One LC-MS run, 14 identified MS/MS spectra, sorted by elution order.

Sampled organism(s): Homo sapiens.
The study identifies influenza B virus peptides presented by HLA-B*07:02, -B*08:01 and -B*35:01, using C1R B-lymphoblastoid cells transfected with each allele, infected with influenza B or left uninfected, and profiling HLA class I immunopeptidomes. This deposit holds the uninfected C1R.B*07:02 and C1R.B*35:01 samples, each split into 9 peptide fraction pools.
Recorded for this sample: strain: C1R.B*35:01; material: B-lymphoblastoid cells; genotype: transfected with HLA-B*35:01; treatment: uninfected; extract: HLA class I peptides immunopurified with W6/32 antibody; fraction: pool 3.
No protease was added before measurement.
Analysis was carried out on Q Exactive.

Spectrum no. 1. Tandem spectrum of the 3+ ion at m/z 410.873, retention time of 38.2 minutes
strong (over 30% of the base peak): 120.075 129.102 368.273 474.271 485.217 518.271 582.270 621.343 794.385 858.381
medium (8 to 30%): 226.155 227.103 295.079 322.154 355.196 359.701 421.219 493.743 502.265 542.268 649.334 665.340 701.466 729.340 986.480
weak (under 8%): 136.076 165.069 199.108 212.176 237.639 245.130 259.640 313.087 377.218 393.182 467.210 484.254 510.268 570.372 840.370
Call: FPKEFPYRM(ox) (firm)
Bonds covered: 7 of 8; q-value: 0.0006; Organism: Homo sapiens; Order not shown by the fragments: R8-M9
Ion assignments: 322.154 y2, 485.217 y3, 582.270 y4, 729.340 y5, 858.381 y6, 986.480 y7, 493.743 y7++, 542.268 y8++, 245.130 b2, 502.265 b4, 649.334 b5, 421.219 y3-CH4SO, 467.210 y3-H2O, 518.271 y4-CH4SO, 665.340 y5-CH4SO, 794.385 y6-CH4SO, 840.370 y6-H2O, 510.268 y8-CH4SO++, 484.254 b4-H2O, 474.271 a4, 621.343 a5, 355.196 int(PKE), 136.076 Y immonium

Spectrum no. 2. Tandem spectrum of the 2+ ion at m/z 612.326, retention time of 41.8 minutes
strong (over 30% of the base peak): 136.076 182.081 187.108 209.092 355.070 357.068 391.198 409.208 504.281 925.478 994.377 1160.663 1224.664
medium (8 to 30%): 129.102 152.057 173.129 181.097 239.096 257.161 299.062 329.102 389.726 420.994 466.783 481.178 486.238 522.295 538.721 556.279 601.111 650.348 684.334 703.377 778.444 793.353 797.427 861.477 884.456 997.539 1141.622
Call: EPLSLQKM(ox)VY (firm)
Bonds covered: 6 of 9; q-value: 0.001; Organism: Homo sapiens; Order not shown by the fragments: E1-P2, K7-V9
Ion assignments: 182.081 y1, 556.279 y4, 684.334 y5, 797.427 y6, 884.456 y7, 997.539 y8, 209.092 b2-H2O, 409.208 b4-H2O, 522.295 b5-H2O, 650.348 b6-H2O, 778.444 b7-H2O, 389.726 b7-H2O++, 925.478 b8-H2O, 136.076 Y immonium

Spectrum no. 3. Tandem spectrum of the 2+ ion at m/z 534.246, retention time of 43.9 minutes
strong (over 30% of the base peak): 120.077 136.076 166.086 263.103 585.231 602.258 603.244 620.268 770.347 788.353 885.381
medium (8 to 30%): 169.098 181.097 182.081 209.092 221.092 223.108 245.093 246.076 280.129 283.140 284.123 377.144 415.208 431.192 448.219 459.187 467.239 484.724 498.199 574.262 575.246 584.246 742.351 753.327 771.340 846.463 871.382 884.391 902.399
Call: QPYSGSPANF (good)
Bonds covered: 3 of 9; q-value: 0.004; Organism: Homo sapiens; Order not shown by the fragments: Q1-S6, P7-A8
Ion assignments: 166.086 y1, 280.129 y2, 448.219 y4, 620.268 b6, 788.353 b8, 902.399 b9, 263.103 y2-NH3, 431.192 y4-NH3, 574.262 y6-H2O, 575.246 y6-NH3, 209.092 b2-NH3, 459.187 b4-NH3, 602.258 b6-H2O, 603.244 b6-NH3, 770.347 b8-H2O, 884.391 b9-H2O, 885.381 b9-NH3, 169.098 int(PA), 283.140 int(PAN), 136.076 Y immonium

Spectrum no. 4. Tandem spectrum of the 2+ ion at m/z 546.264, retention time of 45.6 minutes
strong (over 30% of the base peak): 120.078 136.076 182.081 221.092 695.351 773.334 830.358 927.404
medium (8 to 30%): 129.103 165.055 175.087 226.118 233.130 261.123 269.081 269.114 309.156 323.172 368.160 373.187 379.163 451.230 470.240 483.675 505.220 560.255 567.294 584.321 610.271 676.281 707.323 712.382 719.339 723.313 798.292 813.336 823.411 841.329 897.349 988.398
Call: FPQPPQQSY (firm)
Bonds covered: 6 of 8; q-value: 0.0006; Organism: Homo sapiens; Order not shown by the fragments: F1-Q3
Ion assignments: 182.081 y1, 269.114 y2, 719.339 y6, 373.187 b3, 470.240 b4, 567.294 b5, 695.351 b6, 823.411 b7, 379.163 y3-H2O, 226.118 int(PQ), 323.172 int(PQP), 451.230 int(QPPQ), 136.076 Y immonium

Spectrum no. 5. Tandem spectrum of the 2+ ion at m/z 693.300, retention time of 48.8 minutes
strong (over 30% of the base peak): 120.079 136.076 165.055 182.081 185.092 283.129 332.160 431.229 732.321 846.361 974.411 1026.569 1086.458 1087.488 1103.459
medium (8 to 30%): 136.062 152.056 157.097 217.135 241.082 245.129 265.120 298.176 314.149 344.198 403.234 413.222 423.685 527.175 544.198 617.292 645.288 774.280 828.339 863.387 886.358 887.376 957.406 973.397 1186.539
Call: SPFVGEDNQETY (firm)
Bonds covered: 8 of 11; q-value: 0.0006; Organism: Homo sapiens; Order not shown by the fragments: S1-P2, G5-E6, Q9-E10
Ion assignments: 182.081 y1, 283.129 y2, 185.092 b2, 332.160 b3, 431.229 b4, 617.292 b6, 732.321 b7, 846.361 b8, 1103.459 b10, 265.120 y2-H2O, 314.149 b3-H2O, 413.222 b4-H2O, 157.097 a2, 403.234 a4, 217.135 int(PF-CO), 245.129 int(PF), 344.198 int(PFV), 645.288 int(PFVGED), 120.079 F immonium, 136.076 Y immonium

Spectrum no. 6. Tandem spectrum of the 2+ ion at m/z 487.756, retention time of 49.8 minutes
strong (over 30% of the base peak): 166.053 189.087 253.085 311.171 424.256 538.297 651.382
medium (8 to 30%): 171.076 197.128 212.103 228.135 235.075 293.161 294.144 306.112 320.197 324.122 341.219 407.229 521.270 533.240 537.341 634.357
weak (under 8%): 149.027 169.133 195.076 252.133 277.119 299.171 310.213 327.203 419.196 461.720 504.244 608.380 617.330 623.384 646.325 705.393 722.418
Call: NPVINIASM(ox) (firm)
Bonds covered: 7 of 8; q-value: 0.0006; Organism: Homo sapiens; Order not shown by the fragments: N1-P2
Ion assignments: 166.053 y1, 253.085 y2, 324.122 y3, 212.103 b2, 311.171 b3, 424.256 b4, 538.297 b5, 651.382 b6, 722.418 b7, 189.087 y2-CH4SO, 235.075 y2-H2O, 306.112 y3-H2O, 419.196 y4-H2O, 533.240 y5-H2O, 646.325 y6-H2O, 195.076 b2-NH3, 293.161 b3-H2O, 294.144 b3-NH3, 407.229 b4-NH3, 521.270 b5-NH3, 634.357 b6-NH3, 705.393 b7-NH3, 623.384 a6, 169.133 int(PV-CO), 197.128 int(PV), 228.135 int(IN), 299.171 int(NIA), 310.213 int(PVI), 327.203 int(VIN), 341.219 int(INI), 537.341 int(PVINI), 608.380 int(PVINIA)

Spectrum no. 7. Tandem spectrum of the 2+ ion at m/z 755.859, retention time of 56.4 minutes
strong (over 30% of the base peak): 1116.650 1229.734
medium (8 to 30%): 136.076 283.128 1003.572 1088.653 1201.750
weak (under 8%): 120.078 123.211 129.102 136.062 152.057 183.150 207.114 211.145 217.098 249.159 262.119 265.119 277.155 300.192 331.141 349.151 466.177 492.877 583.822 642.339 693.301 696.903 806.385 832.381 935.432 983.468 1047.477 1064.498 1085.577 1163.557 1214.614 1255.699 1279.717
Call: FNSVQELVQHYM(ox) (good)
Bonds covered: 6 of 11; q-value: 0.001; Organism: Homo sapiens; Order not shown by the fragments: F1-N2, V4-Q5, V8-Q9, H10-M12
Ion assignments: 466.177 y3, 693.301 y5, 806.385 y6, 935.432 y7, 262.119 b2, 349.151 b3, 265.119 y2-CH4SO, 331.141 b3-H2O, 136.076 Y immonium

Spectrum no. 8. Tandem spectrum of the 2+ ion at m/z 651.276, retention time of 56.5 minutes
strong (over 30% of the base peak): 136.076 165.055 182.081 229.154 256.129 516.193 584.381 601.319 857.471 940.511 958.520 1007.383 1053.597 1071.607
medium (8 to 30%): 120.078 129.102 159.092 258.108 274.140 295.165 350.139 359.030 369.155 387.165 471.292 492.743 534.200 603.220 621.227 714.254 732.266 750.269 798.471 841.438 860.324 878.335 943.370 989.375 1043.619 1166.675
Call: EAWM(ox)SEQELY (firm)
Bonds covered: 7 of 9; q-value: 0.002; Organism: Homo sapiens; Order not shown by the fragments: E1-W3
Ion assignments: 182.081 y1, 295.165 y2, 387.165 b3, 534.200 b4, 621.227 b5, 750.269 b6, 878.335 b7, 1007.383 b8, 369.155 b3-H2O, 516.193 b4-H2O, 603.220 b5-H2O, 732.266 b6-H2O, 860.324 b7-H2O, 989.375 b8-H2O, 136.076 Y immonium, 159.092 W immonium

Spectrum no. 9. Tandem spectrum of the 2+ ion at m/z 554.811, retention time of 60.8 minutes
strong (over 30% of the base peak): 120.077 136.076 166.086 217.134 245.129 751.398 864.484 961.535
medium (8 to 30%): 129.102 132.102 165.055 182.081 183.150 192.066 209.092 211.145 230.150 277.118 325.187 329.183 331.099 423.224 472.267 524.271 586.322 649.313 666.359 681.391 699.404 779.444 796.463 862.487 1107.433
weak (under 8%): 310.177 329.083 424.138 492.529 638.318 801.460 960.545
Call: FPLGGLTKEF (firm)
Bonds covered: 6 of 9; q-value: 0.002; Organism: Homo sapiens; Order not shown by the fragments: G4-L6, K8-E9
Ion assignments: 166.086 y1, 423.224 y3, 524.271 y4, 751.398 y7, 864.484 y8, 961.535 y9, 245.129 b2, 472.267 b9++, 277.118 y2-H2O, 310.177 y5-H2O++, 217.134 a2, 183.150 int(PL-CO), 211.145 int(PL), 230.150 int(TK), 325.187 int(PLGG), 329.183 int(GGLT)

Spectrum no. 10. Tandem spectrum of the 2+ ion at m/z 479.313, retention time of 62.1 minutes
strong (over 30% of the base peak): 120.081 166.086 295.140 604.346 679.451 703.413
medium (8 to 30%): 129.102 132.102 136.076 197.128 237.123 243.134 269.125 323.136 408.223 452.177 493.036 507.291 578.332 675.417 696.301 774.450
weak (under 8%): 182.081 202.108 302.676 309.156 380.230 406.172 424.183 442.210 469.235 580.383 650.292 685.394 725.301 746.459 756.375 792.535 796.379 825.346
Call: APVKIAVIF (good) or AAVPKLVLF (speculative)
More than one sequence is compatible with the scan.
Bonds covered: 3 of 8; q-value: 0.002; Organism: Homo sapiens; Order not shown by the fragments: A1-A6
Ion assignments for the leading candidate: 166.086 y1, 580.383 b6, 679.451 b7, 792.535 b8, 120.081 F immonium

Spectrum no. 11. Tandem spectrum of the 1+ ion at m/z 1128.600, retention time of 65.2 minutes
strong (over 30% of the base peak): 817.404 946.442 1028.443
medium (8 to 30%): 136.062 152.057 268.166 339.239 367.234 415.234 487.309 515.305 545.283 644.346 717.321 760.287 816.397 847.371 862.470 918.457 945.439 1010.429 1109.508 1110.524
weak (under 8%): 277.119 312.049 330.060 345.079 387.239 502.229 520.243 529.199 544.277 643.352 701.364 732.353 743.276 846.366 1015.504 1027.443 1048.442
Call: IPTPPENITF (good)
Bonds covered: 4 of 9; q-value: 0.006; Organism: Homo sapiens; Order not shown by the fragments: P4-I8, T9-F10
Ion assignments: 817.404 y7, 918.457 y8, 1015.504 y9, 862.470 b8, 732.353 b7-NH3

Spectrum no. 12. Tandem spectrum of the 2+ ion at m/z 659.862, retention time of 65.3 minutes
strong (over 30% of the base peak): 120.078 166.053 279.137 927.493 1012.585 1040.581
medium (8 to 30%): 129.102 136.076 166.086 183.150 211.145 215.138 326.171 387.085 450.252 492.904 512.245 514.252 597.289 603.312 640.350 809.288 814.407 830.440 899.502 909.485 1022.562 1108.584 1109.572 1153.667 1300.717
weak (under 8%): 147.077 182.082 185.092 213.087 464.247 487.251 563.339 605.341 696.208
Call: LPDWKSSLILM(ox) (firm)
Bonds covered: 9 of 10; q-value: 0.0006; Organism: Homo sapiens; Order not shown by the fragments: none
Ion assignments: 166.053 y1, 279.137 y2, 1108.584 y9, 603.312 y10++, 211.145 b2, 326.171 b3, 512.245 b4, 640.350 b5, 814.407 b7, 927.493 b8, 464.247 b8++, 1040.581 b9, 1153.667 b10, 215.138 y2-CH4SO, 909.485 b8-H2O, 1022.562 b9-H2O, 183.150 a2, 899.502 a8, 1012.585 a9, 185.092 int(PD-CO), 213.087 int(PD)

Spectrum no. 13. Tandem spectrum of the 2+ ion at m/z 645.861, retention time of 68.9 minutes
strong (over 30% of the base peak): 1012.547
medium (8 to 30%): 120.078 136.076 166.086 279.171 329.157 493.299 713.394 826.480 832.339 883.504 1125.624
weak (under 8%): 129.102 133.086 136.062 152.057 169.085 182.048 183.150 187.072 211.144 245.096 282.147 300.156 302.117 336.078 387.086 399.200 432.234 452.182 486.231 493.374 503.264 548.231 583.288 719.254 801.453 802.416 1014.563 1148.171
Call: KPYNPILGEIF (firm)
Bonds covered: 6 of 10; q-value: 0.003; Organism: Homo sapiens; Order not shown by the fragments: K1-N4, P5-I6
Ion assignments: 166.086 y1, 279.171 y2, 503.264 b4, 713.394 b6, 826.480 b7, 883.504 b8, 1012.547 b9, 1125.624 b10, 486.231 b4-NH3, 583.288 b5-NH3, 183.150 int(PI-CO), 187.072 int(GE), 211.144 int(PI), 282.147 int(LGE-H2O), 300.156 int(LGE), 120.078 F immonium, 136.076 Y immonium

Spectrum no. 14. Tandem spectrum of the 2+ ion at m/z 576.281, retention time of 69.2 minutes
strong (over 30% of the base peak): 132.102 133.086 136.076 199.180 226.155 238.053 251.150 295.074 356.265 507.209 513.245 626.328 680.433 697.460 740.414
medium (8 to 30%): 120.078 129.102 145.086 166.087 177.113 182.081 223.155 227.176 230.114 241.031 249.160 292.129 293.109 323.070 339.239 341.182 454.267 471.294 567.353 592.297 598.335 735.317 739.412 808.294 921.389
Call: IYDDIDADVL (good)
Bonds covered: 4 of 9; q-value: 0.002; Organism: Homo sapiens; Order not shown by the fragments: I1-D4, I5-D6, A7-D8
Ion assignments: 132.102 y1, 507.209 b4, 735.317 b6, 921.389 b8, 249.160 a2, 136.076 Y immonium